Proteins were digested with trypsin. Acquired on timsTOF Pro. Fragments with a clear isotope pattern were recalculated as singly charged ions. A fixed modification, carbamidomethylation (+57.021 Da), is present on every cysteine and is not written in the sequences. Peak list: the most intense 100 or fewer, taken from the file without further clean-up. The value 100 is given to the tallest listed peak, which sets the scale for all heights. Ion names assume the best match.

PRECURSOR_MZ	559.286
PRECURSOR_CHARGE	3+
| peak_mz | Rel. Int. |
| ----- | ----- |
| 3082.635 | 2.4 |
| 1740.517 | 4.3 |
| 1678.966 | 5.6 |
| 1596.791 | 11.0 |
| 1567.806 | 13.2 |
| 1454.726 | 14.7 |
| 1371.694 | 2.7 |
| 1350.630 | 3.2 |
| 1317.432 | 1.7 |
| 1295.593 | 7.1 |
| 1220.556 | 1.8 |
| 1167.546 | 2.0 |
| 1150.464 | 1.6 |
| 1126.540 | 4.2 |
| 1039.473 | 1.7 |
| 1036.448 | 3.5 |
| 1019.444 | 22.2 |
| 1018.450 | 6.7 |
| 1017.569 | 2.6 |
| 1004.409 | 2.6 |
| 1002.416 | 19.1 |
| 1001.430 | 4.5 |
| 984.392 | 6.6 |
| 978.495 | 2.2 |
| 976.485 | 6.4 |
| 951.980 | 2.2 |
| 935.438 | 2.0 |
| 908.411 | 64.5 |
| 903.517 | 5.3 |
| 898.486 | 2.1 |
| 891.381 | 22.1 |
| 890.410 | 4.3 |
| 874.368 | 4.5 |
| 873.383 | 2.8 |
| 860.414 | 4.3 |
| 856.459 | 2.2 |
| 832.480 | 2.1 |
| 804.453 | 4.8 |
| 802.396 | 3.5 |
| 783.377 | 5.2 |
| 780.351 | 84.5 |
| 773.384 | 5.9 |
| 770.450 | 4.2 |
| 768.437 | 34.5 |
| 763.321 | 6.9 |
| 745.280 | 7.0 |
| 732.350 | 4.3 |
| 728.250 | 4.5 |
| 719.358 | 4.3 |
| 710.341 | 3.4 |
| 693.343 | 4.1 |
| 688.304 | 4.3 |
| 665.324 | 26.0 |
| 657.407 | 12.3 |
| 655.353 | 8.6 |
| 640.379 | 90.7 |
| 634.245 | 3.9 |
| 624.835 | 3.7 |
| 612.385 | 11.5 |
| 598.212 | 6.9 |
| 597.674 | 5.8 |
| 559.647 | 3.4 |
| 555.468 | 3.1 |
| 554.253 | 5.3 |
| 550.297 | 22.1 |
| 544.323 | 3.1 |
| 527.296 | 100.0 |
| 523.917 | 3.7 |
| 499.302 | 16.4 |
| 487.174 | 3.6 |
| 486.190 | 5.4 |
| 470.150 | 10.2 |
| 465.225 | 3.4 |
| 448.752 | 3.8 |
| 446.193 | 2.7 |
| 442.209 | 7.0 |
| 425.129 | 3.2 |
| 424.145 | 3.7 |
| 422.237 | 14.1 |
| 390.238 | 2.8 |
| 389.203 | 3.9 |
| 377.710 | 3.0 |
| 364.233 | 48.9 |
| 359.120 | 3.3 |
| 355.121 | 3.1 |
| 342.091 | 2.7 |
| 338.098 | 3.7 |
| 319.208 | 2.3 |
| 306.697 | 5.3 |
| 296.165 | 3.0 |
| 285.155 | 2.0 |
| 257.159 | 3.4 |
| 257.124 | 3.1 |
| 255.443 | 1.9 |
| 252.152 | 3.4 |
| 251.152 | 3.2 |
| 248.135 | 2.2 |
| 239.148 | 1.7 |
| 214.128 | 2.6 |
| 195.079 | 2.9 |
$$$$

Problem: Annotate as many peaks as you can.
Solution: 422.237 y3 +FQK; 550.297 y4 +Q; 665.324 y5 +D; 780.351 y6 +D; 908.411 y7 +Q; 251.152 b2 +IH; 364.233 b3 +L; 527.296 b4 +Y; 640.379 b5 +I; 768.437 b6 +Q; 448.752 b7^2 +Q; 1126.540 b9 +DD; 257.159 y2-H2O; 763.321 y6-NH3; 891.381 y7-NH3; 446.193 y7-NH3^2; 1018.450 y8-H2O; 1019.444 y8-NH3; 1295.593 y10-NH3; 499.302 a4; 612.385 a5; 257.124 internal QQ; 359.120 internal QDD; 390.238 internal LYI; 487.174 internal QQDD

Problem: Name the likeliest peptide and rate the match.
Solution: IHLYIQQDDQFQK
Confidence: secure
Other possibilities: none found

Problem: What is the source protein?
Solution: Elongator complex protein 2 (Elp2, Q91WG4), residues 187 to 199; number of other genes with the same peptide: 1.